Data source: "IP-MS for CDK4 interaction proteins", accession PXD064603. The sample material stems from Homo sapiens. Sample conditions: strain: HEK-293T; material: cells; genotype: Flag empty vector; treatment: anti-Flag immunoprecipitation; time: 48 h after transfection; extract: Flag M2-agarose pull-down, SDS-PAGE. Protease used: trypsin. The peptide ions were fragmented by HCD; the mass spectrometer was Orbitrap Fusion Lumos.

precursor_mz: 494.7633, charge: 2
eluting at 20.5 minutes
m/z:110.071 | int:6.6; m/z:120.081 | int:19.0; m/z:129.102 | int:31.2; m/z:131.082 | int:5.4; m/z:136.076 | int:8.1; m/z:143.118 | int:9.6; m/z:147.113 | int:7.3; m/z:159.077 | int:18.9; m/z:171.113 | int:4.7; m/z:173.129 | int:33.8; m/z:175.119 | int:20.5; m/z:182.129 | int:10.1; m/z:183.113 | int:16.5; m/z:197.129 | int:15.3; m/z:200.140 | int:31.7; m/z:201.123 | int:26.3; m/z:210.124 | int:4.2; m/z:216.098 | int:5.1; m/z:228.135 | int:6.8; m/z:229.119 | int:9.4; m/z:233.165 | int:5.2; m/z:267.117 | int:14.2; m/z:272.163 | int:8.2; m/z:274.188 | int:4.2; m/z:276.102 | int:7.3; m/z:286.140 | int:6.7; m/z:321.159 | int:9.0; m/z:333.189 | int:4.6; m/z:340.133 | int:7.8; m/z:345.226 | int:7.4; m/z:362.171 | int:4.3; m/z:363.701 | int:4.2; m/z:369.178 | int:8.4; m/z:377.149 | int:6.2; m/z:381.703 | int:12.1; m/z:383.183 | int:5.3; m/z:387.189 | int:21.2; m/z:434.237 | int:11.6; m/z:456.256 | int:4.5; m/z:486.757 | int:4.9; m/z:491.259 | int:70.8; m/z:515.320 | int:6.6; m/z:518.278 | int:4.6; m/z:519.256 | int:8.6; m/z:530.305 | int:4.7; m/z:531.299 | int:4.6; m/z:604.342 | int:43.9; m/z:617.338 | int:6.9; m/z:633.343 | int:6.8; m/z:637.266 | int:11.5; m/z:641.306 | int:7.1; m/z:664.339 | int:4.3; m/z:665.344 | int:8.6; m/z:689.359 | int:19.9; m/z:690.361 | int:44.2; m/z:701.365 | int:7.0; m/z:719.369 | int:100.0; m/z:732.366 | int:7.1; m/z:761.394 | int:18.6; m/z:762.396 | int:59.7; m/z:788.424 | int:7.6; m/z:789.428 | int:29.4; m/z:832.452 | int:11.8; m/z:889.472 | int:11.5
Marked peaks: 147.113 y(1) | 321.159 y(2) | 434.237 y(3) | 531.299 y(4) | 761.394 y(6) | 228.135 b(2) | 129.102 y(1)-H2O | 210.124 b(2)-H2O | 200.140 a(2)
Leading candidate: NLETPLC[Propionamide]K
Estimated probability: 40%
Runners-up: QVPFNEVR, probability 20%